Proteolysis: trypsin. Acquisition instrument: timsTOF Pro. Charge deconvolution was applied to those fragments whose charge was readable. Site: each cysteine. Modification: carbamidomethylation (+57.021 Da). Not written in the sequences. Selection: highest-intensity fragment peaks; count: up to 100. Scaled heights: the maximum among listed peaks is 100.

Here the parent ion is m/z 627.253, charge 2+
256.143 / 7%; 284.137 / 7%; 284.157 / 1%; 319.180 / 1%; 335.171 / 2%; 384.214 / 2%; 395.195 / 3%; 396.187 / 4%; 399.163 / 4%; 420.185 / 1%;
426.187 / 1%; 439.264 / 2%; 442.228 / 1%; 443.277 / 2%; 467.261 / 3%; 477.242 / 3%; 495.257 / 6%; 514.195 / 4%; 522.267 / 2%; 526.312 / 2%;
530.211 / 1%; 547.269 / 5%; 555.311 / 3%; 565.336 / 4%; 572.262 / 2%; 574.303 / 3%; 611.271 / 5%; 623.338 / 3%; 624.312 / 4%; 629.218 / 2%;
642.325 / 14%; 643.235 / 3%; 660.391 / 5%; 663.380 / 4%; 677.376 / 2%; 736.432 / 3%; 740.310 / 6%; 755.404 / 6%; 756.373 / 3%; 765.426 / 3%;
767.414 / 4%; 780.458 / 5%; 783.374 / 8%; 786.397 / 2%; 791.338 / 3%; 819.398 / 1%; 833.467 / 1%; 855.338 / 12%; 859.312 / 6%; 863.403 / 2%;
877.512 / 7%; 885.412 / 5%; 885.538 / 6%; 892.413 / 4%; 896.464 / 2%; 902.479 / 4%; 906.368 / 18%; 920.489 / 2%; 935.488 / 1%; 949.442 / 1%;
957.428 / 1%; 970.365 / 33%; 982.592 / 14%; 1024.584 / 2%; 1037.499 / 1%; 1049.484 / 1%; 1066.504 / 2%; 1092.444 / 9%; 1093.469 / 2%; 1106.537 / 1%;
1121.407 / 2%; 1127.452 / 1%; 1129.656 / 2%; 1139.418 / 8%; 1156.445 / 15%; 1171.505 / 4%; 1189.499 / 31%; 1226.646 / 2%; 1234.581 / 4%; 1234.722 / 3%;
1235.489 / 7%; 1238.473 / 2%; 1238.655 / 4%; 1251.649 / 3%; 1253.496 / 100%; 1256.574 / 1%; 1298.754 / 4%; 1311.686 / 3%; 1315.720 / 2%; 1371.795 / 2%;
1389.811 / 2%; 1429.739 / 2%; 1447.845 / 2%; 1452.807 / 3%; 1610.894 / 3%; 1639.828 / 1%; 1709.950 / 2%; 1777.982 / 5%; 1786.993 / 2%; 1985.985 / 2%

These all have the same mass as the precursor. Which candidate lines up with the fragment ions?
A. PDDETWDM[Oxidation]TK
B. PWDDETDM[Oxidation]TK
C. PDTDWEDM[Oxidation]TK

Best fit: B
b and y ions with a match: 3 for A, 11 for B and 3 for C.

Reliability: 99%
Fragment ions:
- y3, 395.20
- y5, 611.27
- y6, 740.31
- y7, 855.34
- y8, 970.37
- y9, 1156.45
- b2, 284.14
- b3, 399.16
- b4, 514.20
- b5, 643.24
- b7, 859.31
- y5-CH4SO, 547.27
- y7-CH4SO, 791.34
- y8-CH4SO, 906.37
- y9-CH4SO, 1092.44
- y9-NH3, 1139.42
- a2, 256.14
- p, 1253.50